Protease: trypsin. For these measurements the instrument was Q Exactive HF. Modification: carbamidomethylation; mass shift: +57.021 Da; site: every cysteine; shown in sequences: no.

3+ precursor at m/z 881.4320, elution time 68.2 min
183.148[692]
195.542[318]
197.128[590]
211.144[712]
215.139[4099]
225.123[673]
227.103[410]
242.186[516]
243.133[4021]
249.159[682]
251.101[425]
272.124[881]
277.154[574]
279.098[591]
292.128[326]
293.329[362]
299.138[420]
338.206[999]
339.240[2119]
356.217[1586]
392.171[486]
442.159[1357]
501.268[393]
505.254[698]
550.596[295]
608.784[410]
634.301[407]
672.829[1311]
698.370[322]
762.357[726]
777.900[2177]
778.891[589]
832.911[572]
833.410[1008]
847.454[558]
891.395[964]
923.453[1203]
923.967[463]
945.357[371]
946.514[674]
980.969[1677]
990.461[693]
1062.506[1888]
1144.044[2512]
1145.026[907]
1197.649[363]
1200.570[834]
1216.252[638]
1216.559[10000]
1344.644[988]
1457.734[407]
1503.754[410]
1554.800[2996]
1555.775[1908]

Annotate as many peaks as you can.
ion	m/z
y3	392.171
y4	505.254
y5	634.301
y6	762.357
y7	891.395
y8	990.461
y10	1216.559
y10++	608.784
y11	1344.644
y11++	672.829
y12	1457.734
y13	1554.800
y13++	777.900
y15++	923.453
y16++	980.969
y17++	1062.506
y18++	1144.044
y19++	1200.570
b2	243.133
b3	356.217
y14-H2O++	832.911
y14-NH3++	833.410
b2-H2O	225.123
b3-H2O	338.206
b4-H2O	501.268
a2	215.139
int. PL-CO	183.148
int. PL	211.144
int. PE	227.103
int. LK	242.186
int. LY-CO	249.159
int. YD-CO	251.101
int. LY	277.154
int. YD	279.098
int. YQ	292.128
int. PLK	339.240
int. YYD	442.159

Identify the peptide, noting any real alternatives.
#1 ELLYYDYQPLKPEVEQEIGCR [very high, 99%]

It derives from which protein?
Formate dehydrogenase (ASPBRDRAFT_132104, A0A1L9UBY3), residues 245 to 265.

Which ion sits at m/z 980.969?
Identity of m/z 980.969: y16++ - the last 16 residues (DYQPLKPEVEQEIGCR), charge 2+.

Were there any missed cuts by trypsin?
Zero.